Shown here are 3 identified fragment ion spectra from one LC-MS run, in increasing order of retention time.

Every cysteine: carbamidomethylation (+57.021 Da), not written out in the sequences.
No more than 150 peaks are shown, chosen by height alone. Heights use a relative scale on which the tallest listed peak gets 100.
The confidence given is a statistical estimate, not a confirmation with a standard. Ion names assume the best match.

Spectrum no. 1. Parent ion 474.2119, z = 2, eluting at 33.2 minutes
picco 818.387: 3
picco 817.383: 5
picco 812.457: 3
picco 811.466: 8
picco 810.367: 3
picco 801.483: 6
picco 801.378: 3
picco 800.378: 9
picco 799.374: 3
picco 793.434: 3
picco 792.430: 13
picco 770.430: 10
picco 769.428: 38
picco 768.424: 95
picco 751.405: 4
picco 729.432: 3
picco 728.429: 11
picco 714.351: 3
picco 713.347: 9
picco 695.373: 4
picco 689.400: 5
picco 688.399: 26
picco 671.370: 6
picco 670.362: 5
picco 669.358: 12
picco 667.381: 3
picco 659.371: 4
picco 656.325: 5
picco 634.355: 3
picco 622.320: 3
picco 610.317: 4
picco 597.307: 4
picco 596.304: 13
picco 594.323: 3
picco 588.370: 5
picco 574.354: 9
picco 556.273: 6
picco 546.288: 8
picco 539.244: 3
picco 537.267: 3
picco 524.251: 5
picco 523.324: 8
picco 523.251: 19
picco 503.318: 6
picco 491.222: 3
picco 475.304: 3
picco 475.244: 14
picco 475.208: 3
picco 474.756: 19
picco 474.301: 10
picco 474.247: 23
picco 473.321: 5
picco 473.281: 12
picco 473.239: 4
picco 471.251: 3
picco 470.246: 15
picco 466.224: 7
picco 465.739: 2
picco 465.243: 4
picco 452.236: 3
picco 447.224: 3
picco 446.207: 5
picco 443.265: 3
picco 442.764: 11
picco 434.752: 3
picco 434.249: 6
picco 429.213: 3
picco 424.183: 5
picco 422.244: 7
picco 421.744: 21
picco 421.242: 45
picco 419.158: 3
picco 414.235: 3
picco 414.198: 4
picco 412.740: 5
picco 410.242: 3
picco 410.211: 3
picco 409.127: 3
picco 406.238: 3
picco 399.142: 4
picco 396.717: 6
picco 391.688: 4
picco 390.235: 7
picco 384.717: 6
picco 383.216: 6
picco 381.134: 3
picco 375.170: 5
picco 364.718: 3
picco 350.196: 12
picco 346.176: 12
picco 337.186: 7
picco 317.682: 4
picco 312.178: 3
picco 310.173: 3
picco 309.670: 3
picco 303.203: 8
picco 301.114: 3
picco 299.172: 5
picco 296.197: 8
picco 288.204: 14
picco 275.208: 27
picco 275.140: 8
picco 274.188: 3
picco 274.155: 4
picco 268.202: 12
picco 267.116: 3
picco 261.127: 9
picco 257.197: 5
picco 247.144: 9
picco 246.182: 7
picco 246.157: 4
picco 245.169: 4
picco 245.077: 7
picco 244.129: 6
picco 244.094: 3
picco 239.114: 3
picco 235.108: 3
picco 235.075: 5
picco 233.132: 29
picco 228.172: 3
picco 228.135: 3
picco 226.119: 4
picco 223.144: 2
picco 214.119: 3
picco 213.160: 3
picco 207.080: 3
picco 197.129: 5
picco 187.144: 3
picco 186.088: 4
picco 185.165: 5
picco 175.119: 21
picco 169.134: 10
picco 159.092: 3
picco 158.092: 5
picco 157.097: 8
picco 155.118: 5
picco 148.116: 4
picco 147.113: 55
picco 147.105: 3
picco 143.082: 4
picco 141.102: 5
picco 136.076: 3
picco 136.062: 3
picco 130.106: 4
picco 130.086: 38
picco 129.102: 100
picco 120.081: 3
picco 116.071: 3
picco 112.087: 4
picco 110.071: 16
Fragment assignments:
110.071	immonium H
112.087	immonium R-NH3
158.092	y1-NH3
159.092	immonium W
175.119	y1
207.080	a2
235.075	b2
312.178	y2
383.216	y3
391.688	y7-H2O²⁺
452.236	y4-H2O
470.246	y4
471.251	y4 iso1
656.325	y5
713.347	y6
714.351	y6 iso1
800.378	y7
801.378	y7 iso1
Sequence: M(+15.99)SGWSAHR (highly likely, 90%)
Elemental formula: C39H58N14O12S | Calculated mass: 946.4079 Da | Cleavages seen: 7 of 7 | Protein match: Citrate synthase (GQ588_13430, A0A857DME7)
Probably mixed in: M(+15.99)LNAIDKK (2+), giving y1 147.113, b2 261.127, y2 275.208, b3 375.170, y3 390.235, b4 446.207, y4 503.318, y5 574.354, y6 688.399, y7 801.483

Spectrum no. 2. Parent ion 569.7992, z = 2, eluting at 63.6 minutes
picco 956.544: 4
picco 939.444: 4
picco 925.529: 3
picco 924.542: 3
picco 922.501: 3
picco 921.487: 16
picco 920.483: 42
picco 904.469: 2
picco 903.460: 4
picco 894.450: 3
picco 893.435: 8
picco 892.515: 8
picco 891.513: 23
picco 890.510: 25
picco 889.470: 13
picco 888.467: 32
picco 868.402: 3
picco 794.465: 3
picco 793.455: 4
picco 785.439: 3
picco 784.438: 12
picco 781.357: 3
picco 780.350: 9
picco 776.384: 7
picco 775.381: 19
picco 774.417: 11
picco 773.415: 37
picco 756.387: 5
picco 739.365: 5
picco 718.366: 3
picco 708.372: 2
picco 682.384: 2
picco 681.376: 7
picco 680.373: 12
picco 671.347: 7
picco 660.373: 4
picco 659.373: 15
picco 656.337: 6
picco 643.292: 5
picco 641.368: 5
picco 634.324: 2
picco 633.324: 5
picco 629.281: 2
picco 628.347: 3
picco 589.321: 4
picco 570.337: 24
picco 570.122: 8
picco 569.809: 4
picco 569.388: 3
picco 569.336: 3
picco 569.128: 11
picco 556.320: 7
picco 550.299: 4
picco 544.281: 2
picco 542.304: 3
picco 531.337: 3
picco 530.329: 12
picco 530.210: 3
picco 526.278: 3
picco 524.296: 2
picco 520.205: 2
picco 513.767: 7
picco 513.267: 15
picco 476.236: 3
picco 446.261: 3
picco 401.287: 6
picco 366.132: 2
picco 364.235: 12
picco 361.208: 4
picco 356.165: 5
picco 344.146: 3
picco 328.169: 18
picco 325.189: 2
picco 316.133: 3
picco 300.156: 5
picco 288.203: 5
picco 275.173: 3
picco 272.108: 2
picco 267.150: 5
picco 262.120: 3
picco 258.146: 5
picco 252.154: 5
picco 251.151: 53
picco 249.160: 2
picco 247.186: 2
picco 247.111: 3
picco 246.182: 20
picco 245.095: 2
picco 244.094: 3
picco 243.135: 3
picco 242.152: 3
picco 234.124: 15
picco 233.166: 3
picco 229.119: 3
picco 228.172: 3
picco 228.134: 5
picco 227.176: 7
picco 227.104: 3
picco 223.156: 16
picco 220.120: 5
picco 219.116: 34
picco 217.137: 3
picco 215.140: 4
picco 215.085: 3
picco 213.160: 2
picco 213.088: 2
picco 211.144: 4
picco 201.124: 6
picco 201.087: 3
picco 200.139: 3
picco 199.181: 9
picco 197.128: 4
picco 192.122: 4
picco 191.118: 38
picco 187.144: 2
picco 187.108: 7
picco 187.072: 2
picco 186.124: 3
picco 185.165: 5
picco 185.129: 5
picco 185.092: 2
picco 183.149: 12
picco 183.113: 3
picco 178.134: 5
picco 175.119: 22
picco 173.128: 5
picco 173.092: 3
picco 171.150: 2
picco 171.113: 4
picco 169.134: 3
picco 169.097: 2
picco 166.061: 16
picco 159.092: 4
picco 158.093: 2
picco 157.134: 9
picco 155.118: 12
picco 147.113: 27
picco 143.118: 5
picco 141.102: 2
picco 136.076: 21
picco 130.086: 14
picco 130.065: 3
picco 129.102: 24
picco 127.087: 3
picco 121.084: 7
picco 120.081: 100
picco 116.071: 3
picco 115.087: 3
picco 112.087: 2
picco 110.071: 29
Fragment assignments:
112.087	immonium R-NH3
120.081	immonium F
121.084	immonium F iso1
158.093	y1-NH3
175.119	y1
191.118	a2
192.122	a2 iso1
219.116	b2
220.120	b2 iso1
288.203	y2
401.287	y3
520.205	internal FNEE
530.329	y4
531.337	y4 iso1
659.373	y5
660.373	y5 iso1
756.387	y6-NH3
773.415	y6
774.417	y6 iso1
903.460	y7-NH3
904.469	y7-NH3 iso1
920.483	y7
921.487	y7 iso1
Sequence: AFFNEELLR (almost certain, 99%)
Elemental formula: C53H79N13O15 | Calculated mass: 1137.5819 Da | Cleavages seen: 7 of 8 | Protein match: Diguanylate cyclase (GQ588_00720, A0A857DEL1)

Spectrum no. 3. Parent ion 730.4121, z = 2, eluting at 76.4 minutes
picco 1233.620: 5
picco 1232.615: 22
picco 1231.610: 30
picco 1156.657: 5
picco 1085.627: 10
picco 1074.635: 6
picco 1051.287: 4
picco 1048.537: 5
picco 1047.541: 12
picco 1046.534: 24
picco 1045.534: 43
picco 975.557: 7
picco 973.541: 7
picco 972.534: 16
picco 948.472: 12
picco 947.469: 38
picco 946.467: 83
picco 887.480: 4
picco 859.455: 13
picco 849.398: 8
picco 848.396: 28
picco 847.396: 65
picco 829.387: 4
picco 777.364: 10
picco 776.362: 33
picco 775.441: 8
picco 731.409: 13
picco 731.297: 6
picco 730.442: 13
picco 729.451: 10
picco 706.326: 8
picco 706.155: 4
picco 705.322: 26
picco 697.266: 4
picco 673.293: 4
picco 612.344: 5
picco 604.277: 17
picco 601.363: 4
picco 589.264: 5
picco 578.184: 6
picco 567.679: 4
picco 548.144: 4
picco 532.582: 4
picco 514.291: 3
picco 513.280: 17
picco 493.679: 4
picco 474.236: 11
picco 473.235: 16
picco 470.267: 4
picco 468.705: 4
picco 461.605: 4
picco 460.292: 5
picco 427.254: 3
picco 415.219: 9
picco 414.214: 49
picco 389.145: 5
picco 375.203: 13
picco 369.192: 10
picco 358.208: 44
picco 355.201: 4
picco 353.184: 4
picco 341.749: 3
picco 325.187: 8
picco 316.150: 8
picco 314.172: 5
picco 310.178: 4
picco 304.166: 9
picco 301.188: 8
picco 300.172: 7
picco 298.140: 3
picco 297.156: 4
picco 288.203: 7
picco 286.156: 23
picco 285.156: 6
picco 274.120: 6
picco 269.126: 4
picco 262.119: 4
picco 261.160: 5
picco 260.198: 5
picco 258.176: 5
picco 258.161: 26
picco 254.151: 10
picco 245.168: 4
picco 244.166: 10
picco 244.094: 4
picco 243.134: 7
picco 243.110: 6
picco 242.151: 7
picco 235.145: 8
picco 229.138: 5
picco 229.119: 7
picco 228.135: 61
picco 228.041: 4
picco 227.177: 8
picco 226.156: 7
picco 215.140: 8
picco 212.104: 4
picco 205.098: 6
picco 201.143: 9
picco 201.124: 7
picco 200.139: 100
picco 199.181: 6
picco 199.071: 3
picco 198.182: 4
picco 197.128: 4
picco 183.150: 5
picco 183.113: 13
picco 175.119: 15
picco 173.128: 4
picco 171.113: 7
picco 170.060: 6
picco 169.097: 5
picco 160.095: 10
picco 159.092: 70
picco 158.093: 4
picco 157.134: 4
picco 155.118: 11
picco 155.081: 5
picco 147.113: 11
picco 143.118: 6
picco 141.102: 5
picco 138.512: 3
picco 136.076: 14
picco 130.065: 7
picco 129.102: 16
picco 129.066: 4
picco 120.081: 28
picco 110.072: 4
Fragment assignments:
120.081	immonium F
158.093	y1-NH3
175.119	y1
205.098	b2
286.156	b3-H2O
288.203	y2
304.166	b3
375.203	b4
859.455	b8
972.534	y8
973.541	y8 iso1
1085.627	y9
1156.657	y10
Sequence: FGVAILEEALELR (highly likely, 90%)
Elemental formula: C67H110N16O20 | Calculated mass: 1458.8082 Da | Cleavages seen: 7 of 12 | Protein match: Alanine racemase (alr, A0A857DLP5)

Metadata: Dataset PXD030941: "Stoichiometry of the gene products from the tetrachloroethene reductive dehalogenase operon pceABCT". This one is from Dehalobacter restrictus. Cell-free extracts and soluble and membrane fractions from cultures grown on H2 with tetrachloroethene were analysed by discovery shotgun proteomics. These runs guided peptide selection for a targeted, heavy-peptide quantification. Digestion enzyme: trypsin. Note that the data were acquired on Orbitrap Exploris 480 with HCD fragmentation.